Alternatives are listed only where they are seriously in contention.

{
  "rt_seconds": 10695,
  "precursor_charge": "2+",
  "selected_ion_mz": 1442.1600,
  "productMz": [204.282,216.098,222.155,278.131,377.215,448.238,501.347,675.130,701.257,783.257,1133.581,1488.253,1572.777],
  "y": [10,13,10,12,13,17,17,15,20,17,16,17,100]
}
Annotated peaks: 1572.777 is y13, 1133.581 is y9, 216.098 is b2
Call: TNTFSSSADEDGVPNEVADYLVYFSR
Match probability: 0.60

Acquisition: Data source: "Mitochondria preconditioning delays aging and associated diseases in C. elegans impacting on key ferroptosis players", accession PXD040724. Sample source (organism): Caenorhabditis elegans. Sample conditions: material: whole worms; extract: tryptic digest of worm lysate. Proteins were digested with trypsin. MS used: Q Exactive.